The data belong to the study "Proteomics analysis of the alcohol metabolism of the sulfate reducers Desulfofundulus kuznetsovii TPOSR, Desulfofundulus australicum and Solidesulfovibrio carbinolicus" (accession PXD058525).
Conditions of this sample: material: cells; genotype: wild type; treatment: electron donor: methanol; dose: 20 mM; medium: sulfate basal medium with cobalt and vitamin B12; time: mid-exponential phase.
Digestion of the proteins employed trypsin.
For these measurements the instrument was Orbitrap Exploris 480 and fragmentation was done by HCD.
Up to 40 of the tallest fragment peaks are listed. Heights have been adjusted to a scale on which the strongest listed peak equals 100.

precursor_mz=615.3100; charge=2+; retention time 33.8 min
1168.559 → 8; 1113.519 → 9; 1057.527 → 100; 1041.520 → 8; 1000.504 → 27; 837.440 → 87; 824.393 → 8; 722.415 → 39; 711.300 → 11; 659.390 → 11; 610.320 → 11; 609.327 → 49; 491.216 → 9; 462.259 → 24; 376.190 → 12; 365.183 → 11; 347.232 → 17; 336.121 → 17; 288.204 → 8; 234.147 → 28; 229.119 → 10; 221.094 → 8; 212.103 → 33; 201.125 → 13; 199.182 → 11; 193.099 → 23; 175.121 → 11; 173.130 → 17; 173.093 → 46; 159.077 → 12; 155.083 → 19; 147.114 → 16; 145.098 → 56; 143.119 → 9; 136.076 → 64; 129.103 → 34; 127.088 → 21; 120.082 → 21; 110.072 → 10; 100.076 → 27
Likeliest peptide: ATGYDLFDISK (very high, 99%)
Monoisotopic mass: 1228.5976 Da | Bonds covered: 9 of 10 | Protein match: Disulfide reductase (C3Y92_00565, A0A4P6HJ47) | Protein positions: 329-339 | Peptide ends: one end was not made by the enzyme
Annotated peaks: 120.082 = immonium F, 129.103 = y1-H2O, 136.076 = immonium Y, 145.098 = a2, 147.114 = y1, 155.083 = b2-H2O, 159.077 = internal TG, 173.093 = b2, 173.130 = internal IS-CO, 193.099 = internal GY-CO, 201.125 = internal IS, 212.103 = b3-H2O, 221.094 = internal GY, 229.119 = internal DL, 234.147 = y2, 336.121 = internal GYD, 347.232 = y3, 376.190 = internal DLF, 462.259 = y4, 491.216 = internal DLFD, 609.327 = y5, 722.415 = y6, 837.440 = y7, 1000.504 = y8, 1057.527 = y9